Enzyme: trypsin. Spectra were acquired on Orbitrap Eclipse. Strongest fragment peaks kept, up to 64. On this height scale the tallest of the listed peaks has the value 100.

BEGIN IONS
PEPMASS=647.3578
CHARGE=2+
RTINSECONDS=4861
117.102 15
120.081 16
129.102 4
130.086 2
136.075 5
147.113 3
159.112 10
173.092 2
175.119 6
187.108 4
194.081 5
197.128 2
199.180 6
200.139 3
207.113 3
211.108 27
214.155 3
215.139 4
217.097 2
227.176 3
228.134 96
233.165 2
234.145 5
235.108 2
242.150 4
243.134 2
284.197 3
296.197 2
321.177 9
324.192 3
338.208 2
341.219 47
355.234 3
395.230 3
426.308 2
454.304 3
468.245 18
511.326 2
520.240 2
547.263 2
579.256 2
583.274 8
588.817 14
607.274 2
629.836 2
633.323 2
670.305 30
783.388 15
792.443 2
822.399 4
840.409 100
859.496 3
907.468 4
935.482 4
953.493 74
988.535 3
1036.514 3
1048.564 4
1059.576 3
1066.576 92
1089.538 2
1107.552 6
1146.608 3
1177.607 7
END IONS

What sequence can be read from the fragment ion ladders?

A neutral mass of 1292.701 Da follows from the precursor at m/z 647.3578 with charge 2+.

With water plus a proton (19.018) as the starting point, the y ladder from the C-terminus reads:
y1 147.113: +128.095 = K
y2 234.145: +87.032 = S
y3 321.177: +87.032 = S
y4 468.245: +147.068 = F
y5 583.274: +115.029 = D
y6 670.305: +87.031 = S
y7 783.388: +113.083 = L/I
y8 840.409: +57.021 = G
y9 953.493: +113.084 = L/I
y10 1066.576: +113.083 = L/I
Between the last y ion and the whole peptide (MH+): 227.13 = possibly A + R, or L/I + N, or Q + V

b ions in order from the N-terminus, measured from a proton (1.007):
b2 228.134: +227.127 = possibly A + R, or L/I + N, or Q + V
b3 341.219: +113.085 = L/I
b4 454.304: +113.085 = L/I
b5 511.326: +57.022 = G

What the steps support is (227.127 Da)LLGLSDFSSK; they leave the rest open. Each L may be isoleucine.

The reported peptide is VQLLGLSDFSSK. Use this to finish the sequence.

Gap 227.127 -> VQ (227.127)
The peptide's calculated mass is 1292.698 Da.

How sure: confident, 99%
Peak identities:
147.113,y1
234.145,y2
321.177,y3
468.245,y4
583.274,y5
670.305,y6
783.388,y7
840.409,y8
953.493,y9
1066.576,y10
228.134,b2
341.219,b3
454.304,b4
511.326,b5
129.102,y1-H2O
130.086,y1-NH3
822.399,y8-H2O
935.482,y9-H2O
1048.564,y10-H2O
1177.607,y11-NH3
588.817,y11-H2O^2+
211.108,b2-NH3
324.192,b3-NH3
200.139,a2
426.308,a4
199.180,int LL-CO
207.113,int FS-CO
214.155,int QL-CO
217.097,int FS-H2O
227.176,int LL
235.108,int FS
242.150,int QL
284.197,int LLG
355.234,int QLL
120.081,immonium F